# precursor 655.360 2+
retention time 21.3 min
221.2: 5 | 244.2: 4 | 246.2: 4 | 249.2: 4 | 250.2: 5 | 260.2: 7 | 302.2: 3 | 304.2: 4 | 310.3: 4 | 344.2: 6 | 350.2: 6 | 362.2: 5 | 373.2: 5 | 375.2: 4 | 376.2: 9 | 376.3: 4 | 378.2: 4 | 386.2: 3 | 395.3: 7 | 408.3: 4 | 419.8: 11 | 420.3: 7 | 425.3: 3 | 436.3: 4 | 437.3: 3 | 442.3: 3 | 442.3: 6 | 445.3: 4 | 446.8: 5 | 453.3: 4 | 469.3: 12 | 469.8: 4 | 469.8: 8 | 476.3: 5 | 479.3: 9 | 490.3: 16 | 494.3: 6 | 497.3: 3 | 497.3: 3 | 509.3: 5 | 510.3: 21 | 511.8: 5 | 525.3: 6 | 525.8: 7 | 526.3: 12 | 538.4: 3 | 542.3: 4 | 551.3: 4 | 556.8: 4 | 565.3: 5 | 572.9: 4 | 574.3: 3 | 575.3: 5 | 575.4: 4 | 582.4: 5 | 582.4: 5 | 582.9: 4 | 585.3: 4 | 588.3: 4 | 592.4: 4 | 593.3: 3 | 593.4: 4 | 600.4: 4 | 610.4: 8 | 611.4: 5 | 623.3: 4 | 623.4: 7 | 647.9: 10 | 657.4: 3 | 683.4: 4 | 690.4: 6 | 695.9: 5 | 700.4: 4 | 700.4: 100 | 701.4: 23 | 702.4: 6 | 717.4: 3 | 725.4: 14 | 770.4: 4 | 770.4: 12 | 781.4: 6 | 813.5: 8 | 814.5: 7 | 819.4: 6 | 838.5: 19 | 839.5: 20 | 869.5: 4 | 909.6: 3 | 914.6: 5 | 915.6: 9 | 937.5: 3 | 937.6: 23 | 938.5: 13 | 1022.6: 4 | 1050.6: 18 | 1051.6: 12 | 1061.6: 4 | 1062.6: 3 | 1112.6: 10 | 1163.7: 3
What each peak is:
m/z 376.2: y3
m/z 490.3: y4
m/z 700.4: y6
m/z 813.5: y7
m/z 914.6: y8
m/z 1061.6: y9
m/z 249.2: b2
m/z 497.3: b4
m/z 610.4: b5
m/z 1062.6: b9
m/z 1163.7: b10
m/z 585.3: y5-H2O
m/z 683.4: y6-NH3
m/z 378.2: b3-H2O
m/z 479.3: b4-H2O
m/z 592.4: b5-H2O
m/z 221.2: a2
m/z 469.3: a4
m/z 701.4: y6 M+1
Hits: {"FTFTLPLNQTK": 0.90}
Mods: none | Calculated mass: 1308.7078 Da | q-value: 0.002 | From protein: Osmosensing histidine protein kinase SLN1 (SLN1, P39928) | Protein positions: 920-930 | Protein's organism: Saccharomyces cerevisiae | Precursor neutral mass: 1308.705 Da

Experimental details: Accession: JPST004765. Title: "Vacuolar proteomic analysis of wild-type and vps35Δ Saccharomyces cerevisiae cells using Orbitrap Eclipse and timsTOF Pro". The sample was taken from Saccharomyces cerevisiae. Sample details: strain: BY4741; material: isolated vacuoles; genotype: vps35 deletion; time: stationary phase. The protein sample was treated with trypsin for digestion. Fragment masses are of low resolution, good to about 0.5 m/z.